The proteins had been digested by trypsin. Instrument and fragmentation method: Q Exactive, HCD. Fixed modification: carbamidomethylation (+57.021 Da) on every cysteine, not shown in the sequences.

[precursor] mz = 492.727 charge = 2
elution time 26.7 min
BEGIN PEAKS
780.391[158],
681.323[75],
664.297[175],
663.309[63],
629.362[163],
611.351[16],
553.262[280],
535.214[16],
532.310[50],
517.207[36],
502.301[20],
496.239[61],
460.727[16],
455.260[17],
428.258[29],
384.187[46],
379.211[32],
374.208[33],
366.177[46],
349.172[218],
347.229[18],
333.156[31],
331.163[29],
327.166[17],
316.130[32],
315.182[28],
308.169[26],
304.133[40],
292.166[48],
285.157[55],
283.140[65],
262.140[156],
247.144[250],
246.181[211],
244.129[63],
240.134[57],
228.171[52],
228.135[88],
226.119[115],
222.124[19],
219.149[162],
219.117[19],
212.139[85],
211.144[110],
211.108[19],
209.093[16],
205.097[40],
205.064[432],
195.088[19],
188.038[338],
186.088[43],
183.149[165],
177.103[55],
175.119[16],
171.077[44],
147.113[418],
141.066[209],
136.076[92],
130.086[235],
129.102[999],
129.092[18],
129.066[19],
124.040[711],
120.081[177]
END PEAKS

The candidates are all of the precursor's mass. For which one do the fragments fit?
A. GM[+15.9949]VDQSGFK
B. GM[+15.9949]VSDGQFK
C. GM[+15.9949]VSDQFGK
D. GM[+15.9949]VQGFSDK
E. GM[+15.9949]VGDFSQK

D fits best. How many b and y ions does each candidate match? 5 for A, 6 for B, 6 for C, 9 for D and 5 for E.

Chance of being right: 0.99
Peak assignments:
m/z 120.081: immonium F
m/z 129.102: y1-H2O
m/z 130.086: y1-NH3
m/z 141.066: b2-CH4SO
m/z 147.113: y1
m/z 205.064: b2
m/z 240.134: b3-CH4SO
m/z 244.129: y2-H2O
m/z 262.140: y2
m/z 285.157: int. VQG
m/z 304.133: b3
m/z 331.163: y3-H2O
m/z 333.156: int. QGF
m/z 349.172: y3
m/z 460.727: p-CH4SO++
m/z 496.239: y4
m/z 553.262: y5
m/z 663.309: y6-H2O
m/z 664.297: y6-NH3
m/z 681.323: y6
m/z 780.391: y7